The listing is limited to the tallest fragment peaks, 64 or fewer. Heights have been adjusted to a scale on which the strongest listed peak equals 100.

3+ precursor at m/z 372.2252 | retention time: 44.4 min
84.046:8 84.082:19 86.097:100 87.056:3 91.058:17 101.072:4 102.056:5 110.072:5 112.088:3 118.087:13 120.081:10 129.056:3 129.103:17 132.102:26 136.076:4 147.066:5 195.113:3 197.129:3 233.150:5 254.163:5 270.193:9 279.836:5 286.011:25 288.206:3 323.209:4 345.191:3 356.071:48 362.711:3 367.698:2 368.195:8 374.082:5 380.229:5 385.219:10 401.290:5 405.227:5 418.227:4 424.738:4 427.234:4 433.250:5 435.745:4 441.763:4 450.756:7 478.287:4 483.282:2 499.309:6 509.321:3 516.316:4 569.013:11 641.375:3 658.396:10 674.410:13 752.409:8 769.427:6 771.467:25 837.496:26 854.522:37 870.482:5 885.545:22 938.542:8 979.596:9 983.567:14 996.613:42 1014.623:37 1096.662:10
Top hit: RLKENQITI (99%)
PTMs: none
Monoisotopic mass: 1113.6506 Da
Explained intensity: 32%
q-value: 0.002
Protein match: Thyrotroph embryonic factor (TEF, Q10587)
Neutral mass: 1113.654 Da
Order not shown by the fragments: R1-L2, K3-N5
Interpreted peaks: 86.10 (imm L/I); 132.10 (y1); 84.08 (imm K-NH3); 983.57 (b8); 385.22 (b6++); 270.19 (b2); 84.05 (imm E-H2O); 752.41 (b6-NH3); 769.43 (b6); 102.06 (imm E); 233.15 (y2); 433.25 (b7-NH3++); 441.76 (b7++); 101.07 (imm Q); 509.32 (b4-H2O); 87.06 (imm N); 112.09 (imm R-NH3); 641.38 (b5); 483.28 (b8-H2O++)
Looks chimeric with: RTFLRPPKV/3 at m/z 371.90, with 118.09 (y1); 405.23 (b3); 674.41 (b5); 771.47 (b6); 996.61 (b8)

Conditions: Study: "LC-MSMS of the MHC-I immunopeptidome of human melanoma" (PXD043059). Material from Homo sapiens was analysed. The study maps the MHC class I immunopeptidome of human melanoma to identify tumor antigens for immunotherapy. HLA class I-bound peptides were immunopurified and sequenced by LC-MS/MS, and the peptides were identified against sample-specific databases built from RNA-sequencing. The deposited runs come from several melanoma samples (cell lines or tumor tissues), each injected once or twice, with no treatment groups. Sample conditions: extract: MHC class I immunoprecipitated peptides. Undigested sample; no protease applied. The data come from orbitrap.